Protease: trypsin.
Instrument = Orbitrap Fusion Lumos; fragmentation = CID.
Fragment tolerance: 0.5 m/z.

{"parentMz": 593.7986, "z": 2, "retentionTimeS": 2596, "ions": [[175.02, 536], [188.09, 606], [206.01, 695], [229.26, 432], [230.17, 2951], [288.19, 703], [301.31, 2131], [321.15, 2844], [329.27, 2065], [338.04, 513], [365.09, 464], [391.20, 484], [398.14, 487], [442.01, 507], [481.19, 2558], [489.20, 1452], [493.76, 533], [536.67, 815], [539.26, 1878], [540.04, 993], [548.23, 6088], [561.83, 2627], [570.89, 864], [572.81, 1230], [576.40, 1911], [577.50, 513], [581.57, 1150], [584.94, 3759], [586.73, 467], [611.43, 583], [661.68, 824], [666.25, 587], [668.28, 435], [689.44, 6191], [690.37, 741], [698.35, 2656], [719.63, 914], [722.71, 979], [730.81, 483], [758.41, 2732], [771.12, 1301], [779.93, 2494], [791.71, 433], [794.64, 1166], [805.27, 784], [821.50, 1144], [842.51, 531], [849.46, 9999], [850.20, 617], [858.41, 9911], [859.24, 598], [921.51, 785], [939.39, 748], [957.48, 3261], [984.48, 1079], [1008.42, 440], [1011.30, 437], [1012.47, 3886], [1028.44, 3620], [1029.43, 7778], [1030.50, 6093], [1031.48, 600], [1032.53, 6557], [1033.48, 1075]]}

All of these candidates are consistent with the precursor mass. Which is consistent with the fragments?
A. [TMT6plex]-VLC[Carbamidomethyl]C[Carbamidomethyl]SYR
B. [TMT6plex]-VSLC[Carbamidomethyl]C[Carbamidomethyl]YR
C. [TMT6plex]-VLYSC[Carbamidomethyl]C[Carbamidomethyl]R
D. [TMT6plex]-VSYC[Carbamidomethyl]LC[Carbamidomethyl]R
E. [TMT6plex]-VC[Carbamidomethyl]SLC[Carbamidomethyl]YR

The answer is E. Number of matched b and y ions: 8 for A, 8 for B, 5 for C, 5 for D and 11 for E.

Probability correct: 0.99
Assigned peaks: 175.02: y1; 611.43: y4; 698.35: y5; 858.41: y6; 329.27: b1; 489.20: b2; 576.40: b3; 689.44: b4; 849.46: b5; 1012.47: b6; 321.15: y2-NH3; 481.19: y3-NH3; 301.31: a1; 548.23: a3; 821.50: a5; 984.48: a6; 584.94: precursor-H2O++; 577.50: b3 isotope; 690.37: b4 isotope; 859.24: y6 isotope